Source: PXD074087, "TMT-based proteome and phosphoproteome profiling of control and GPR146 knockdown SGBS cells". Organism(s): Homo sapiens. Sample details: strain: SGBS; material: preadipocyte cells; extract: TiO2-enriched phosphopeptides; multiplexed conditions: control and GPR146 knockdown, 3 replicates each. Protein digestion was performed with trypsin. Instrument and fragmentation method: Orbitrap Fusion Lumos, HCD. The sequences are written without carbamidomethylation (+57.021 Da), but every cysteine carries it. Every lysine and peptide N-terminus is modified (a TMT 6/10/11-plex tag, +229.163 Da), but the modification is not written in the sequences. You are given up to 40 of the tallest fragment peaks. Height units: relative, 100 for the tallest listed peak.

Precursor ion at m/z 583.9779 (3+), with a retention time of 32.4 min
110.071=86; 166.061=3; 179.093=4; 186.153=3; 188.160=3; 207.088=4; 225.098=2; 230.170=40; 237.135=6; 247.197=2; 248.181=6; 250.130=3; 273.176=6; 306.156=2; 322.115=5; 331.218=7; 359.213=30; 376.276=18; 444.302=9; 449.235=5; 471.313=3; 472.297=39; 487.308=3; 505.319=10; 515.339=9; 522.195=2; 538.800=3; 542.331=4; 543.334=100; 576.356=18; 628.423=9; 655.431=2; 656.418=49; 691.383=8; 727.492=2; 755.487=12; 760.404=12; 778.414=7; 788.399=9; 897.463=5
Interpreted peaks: 376.276 (y1), 505.319 (y2), 576.356 (y3), 691.383 (y4), 359.213 (b1), 472.297 (b2), 543.334 (b3), 656.418 (b4), 755.487 (b5), 487.308 (y2-H2O), 760.404 (y5-H3PO4), 897.463 (y6-H3PO4), 449.235 (y6-H3PO4^2), 538.800 (b8-H3PO4^2), 331.218 (a1), 444.302 (a2), 515.339 (a3), 628.423 (a4), 727.492 (a5), 237.135 (internal VH), 110.071 (imm H), 230.170 (cleaved tag)
Putative peptide: EIAIVHS[Phospho]DAEK 99%
Mods: phosphorylation on S7
Elemental formula: C68[13C]8H127N16[15N]2O26P
Calculated mass: 1748.9116 Da
Explained intensity: 88%
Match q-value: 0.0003
From protein: Pinin (PNN, Q9H307)
Species: Homo sapiens
Measured neutral mass: 1748.912 Da
Residues whose order the peaks leave open: H6-S7